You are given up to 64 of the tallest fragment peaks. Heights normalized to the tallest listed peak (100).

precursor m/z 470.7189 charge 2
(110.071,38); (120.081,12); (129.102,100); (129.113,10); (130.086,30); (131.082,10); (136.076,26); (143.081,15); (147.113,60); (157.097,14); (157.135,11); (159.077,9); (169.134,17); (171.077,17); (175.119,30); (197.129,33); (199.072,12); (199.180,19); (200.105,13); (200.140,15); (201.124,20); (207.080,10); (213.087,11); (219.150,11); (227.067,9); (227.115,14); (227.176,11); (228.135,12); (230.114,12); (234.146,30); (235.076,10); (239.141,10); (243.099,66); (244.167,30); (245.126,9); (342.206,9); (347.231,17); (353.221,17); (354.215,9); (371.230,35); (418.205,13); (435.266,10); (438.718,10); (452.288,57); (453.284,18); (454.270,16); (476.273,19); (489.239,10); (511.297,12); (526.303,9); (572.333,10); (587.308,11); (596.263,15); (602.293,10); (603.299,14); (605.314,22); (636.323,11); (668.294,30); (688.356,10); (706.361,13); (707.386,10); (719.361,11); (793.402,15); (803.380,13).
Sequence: M[Oxidation]STEELSK (high)
Mass error: +1.4 ppm
Explained intensity: 31%
Cleavages seen: 7 of 7
From protein: Paired amphipathic helix protein Sin3a (Sin3A, A0A0B4K765)
Neutral mass: 939.423 Da
Fragment annotation: y1 (147.113); y2 (234.146); y3 (347.231); y4 (476.273); y5 (605.314); y6 (706.361); y7 (793.402); b2 (235.076); y1-H2O (129.102); y1-NH3 (130.086); y5-H2O (587.308); y6-H2O (688.356); b2-CH4SO (171.077); a2 (207.080); precursor-CH4SO++ (438.718)

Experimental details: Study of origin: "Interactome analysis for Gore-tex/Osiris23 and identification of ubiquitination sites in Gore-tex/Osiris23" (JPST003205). The sample under study is from Drosophila melanogaster. Protein digestion was performed with trypsin.